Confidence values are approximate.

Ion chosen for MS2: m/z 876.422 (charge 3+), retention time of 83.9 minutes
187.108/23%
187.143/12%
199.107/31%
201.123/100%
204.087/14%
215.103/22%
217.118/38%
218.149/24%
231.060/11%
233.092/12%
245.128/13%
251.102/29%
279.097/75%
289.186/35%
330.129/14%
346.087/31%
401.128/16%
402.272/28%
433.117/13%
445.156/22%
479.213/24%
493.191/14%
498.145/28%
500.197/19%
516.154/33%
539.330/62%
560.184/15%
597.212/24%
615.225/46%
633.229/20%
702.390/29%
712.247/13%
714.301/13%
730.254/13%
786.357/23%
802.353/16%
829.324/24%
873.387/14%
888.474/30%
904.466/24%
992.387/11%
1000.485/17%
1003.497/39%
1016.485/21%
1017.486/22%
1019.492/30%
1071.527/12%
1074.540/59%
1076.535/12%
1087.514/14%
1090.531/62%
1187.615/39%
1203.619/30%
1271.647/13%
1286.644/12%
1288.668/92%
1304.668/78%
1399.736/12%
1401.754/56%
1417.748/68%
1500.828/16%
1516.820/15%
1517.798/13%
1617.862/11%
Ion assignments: 218.149 is y2, 289.186 is y3, 402.272 is y4, 539.330 is y5, 702.390 is y6, 904.466 is y7, 1019.492 is y8, 1090.531 is y9, 1203.619 is y10, 1304.668 is y11, 1417.748 is y12, 1516.820 is y13, 1617.862 is y14, 201.123 is b2, 479.213 is b4, 1286.644 is y11-H2O, 1399.736 is y12-H2O, 1016.485 is y18-H2O++, 992.387 is b9-H2O, 330.129 is internal DVD, 346.087 is internal DDD, 433.117 is internal DDDS, 445.156 is internal DVDD, 493.191 is internal YDVD
Sequence: SLYDVDDDSTVITLADW(ox)YHLAAK [weak]

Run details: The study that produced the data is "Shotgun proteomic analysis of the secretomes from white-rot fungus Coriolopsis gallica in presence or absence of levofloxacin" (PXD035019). The material is from Coriolopsis gallica. The sample: strain: CLBE55 (BRFM 3473); material: culture supernatant (secretome); medium: M7 medium with 300 µM CuSO4. The peptides result from digestion with trypsin. Mass spectrometer used: Q Exactive HF.